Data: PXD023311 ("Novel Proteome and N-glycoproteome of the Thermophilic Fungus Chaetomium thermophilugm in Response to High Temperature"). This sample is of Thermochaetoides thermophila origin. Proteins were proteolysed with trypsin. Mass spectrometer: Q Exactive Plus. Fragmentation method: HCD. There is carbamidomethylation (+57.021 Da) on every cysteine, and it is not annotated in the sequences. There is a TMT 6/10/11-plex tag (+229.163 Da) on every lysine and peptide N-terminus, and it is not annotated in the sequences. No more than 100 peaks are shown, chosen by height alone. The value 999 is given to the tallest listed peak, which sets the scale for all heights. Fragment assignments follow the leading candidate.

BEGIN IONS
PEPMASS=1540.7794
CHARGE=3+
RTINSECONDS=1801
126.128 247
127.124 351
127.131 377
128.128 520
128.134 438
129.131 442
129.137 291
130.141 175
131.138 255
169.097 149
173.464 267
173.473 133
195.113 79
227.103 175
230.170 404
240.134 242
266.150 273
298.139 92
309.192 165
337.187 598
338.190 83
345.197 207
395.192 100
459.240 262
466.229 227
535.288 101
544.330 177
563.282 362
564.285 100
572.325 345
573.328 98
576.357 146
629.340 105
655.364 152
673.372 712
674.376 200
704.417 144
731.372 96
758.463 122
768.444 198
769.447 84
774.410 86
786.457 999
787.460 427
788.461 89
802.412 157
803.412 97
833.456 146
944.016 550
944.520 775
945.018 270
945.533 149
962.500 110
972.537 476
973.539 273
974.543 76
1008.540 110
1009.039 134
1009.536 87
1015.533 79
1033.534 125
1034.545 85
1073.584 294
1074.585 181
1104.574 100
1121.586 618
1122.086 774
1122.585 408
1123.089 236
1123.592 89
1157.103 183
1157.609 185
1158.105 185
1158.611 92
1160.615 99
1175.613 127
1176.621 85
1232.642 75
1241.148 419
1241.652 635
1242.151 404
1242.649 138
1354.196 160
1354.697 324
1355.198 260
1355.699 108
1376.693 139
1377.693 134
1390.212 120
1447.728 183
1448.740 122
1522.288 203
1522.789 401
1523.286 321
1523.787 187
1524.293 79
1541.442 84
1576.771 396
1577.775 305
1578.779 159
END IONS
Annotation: reporter ion = 126.128, reporter ion = 127.124, reporter ion = 127.131, reporter ion = 128.128, reporter ion = 128.134, reporter ion = 129.131, reporter ion = 129.137, reporter ion = 130.141, reporter ion = 131.138, int. PA = 169.097, int. PP = 195.113, int. EP = 227.103, whole tag = 230.170, int. PAA = 240.134, int. PPA = 266.150, int. AEP = 298.139, int. PPAA = 337.187, int. PPAA iso1 = 338.190, b1 = 345.197, int. AEPP = 395.192, b2 = 459.240, int. PAAPE = 466.229, a3 = 544.330, int. PPAAPE = 563.282, int. PPAAPE iso1 = 564.285, b3 = 572.325, b3 iso1 = 573.328, y3 = 576.357, b4-18 = 655.364, b4 = 673.372, b4 iso1 = 674.376, y4 = 704.417, a5 = 758.463, b5-18 = 768.444, b5-18 iso1 = 769.447, b5 = 786.457, b5 iso1 = 787.460, b5 iso2 = 788.461, y5 = 833.456, y13(2+) = 944.016, y13(2+) iso1 = 944.520, y13(2+) iso2 = 945.018, y6 = 962.500, b6 = 972.537, b6 iso1 = 973.539, b6 iso2 = 974.543, y14(2+) = 1008.540, y14(2+) iso1 = 1009.039, y14(2+) iso2 = 1009.536, y7 = 1033.534, y7 iso1 = 1034.545, b7 = 1073.584, b7 iso1 = 1074.585, y8 = 1104.574, y16(2+) = 1121.586, y16(2+) iso1 = 1122.086, y16(2+) iso2 = 1122.585, y16(2+) iso3 = 1123.089, y17(2+) = 1157.103, y17(2+) iso1 = 1157.609, y17(2+) iso2 = 1158.105, y17(2+) iso3 = 1158.611, b8 = 1160.615, y9 = 1175.613, y9 iso1 = 1176.621, y19(2+) = 1241.148, y19(2+) iso1 = 1241.652, y19(2+) iso2 = 1242.151, y19(2+) iso3 = 1242.649, y21(2+) = 1354.196, y21(2+) iso1 = 1354.697, y21(2+) iso2 = 1355.198, y21(2+) iso3 = 1355.699, b10 = 1376.693, b10 iso1 = 1377.693, b11 = 1447.728, b11 iso1 = 1448.740, y25(2+) = 1522.288, y25(2+) iso1 = 1522.789, y25(2+) iso2 = 1523.286, y25(2+) iso3 = 1523.787, b12 = 1576.771, b12 iso1 = 1577.775, b12 iso2 = 1578.779
Assignment: DNLTLWTSSEAEPPAAPEPAAPEEPKQEAAAEEQKAE as its M+1 isotope (confident)
Chemical formula: C193[13C]12H319N46[15N]3O71 | Matched intensity: 92% | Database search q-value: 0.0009 | From protein: Putative 14-3-3 protein (CTHT_0054410, G0SBQ5) | Location: 204-240 | Order not shown by the fragments: S9-E10, P13-A16, P17-E18, P19-A20, P22-E23, P25-E28, K35-E37